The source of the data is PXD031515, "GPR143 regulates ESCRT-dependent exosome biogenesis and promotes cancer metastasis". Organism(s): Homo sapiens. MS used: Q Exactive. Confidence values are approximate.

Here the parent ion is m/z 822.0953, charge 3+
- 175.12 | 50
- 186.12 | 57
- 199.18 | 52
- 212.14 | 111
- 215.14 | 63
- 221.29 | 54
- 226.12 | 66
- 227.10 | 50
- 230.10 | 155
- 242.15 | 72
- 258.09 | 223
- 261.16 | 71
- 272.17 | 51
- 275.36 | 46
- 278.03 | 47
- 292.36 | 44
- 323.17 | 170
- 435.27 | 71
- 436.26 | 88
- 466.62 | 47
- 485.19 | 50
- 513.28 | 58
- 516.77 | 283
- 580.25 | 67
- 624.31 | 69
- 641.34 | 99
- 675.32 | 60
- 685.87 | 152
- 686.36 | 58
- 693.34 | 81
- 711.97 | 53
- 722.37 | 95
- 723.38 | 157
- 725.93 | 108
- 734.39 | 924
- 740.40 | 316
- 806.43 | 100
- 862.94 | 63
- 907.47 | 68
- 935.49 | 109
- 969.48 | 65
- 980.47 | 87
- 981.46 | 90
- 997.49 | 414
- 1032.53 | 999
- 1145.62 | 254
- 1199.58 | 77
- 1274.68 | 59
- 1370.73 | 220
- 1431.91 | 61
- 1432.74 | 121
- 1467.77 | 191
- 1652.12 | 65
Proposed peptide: GKQQAQVPC(cam)PPQLPEEELFLR - 99%
Mods: carbamidomethylation on C9
Molecular formula: C109H174N30O33S
Protein: Separin (ESPL1, Q14674)
Organism: Homo sapiens
Residues the ladder does not order: G1-K2, Q3-A5, P8-C9, P11-Q12, E16-L18, F19-L20
Identified fragments:
1032.53	y8
734.39	y12^2
997.49	b9
740.40	b7
516.77	y8^2
1145.62	y9
258.09	PC(cam) internal
1370.73	y11
1467.77	y12
323.17	PPQ internal
723.38	b7-NH3
230.10	PC(cam)-CO internal
685.87	y11^2
1432.74	b13
935.49	y7
806.43	y6
641.34	b6
981.46	b9-NH3 isotope
436.26	PPQL internal
980.47	b9-NH3
693.34	PC(cam)PPQL internal
242.15	QL internal
435.27	y3
261.16	LF internal
624.31	b6-NH3
580.25	PC(cam)PPQ internal
226.12	PQ internal
969.48	a9
862.94	y14^2
513.28	b5
686.36	y11^2 isotope
186.12	b2
227.10	PE internal
175.12	y1
485.19	PEEE internal